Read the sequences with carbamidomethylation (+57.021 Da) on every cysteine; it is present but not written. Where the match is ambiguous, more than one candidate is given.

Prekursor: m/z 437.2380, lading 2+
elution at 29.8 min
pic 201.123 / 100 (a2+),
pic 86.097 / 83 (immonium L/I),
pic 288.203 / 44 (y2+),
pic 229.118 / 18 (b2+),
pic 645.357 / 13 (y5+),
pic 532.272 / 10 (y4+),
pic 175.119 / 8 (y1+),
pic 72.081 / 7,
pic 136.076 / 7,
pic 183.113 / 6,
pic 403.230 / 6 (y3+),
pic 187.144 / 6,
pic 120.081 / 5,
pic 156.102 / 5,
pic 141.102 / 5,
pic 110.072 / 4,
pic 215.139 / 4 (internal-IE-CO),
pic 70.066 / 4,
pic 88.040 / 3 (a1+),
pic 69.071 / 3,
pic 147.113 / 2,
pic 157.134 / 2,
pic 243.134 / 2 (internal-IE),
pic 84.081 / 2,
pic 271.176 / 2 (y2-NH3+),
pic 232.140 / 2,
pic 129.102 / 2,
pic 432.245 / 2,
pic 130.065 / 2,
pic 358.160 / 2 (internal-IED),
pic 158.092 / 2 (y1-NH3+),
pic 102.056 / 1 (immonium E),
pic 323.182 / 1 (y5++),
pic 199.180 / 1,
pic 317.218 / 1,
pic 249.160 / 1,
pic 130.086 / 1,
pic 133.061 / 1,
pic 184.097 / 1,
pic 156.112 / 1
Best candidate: DIIEDIR
Certainty: 0.50
Other contenders: DLIEDIR (prob. 0.50)
I/L variants: identical fragment masses.
Precursor neutral mass: 872.461 Da

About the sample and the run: Species sampled: Aliivibrio salmonicida LFI1238. Experimental condition: strain: LFI1238; medium: minimal medium with 1% beta-chitin as sole carbon source; time: mid-exponential phase. Protease used: trypsin. Instrument: Q Exactive; fragmentation: HCD.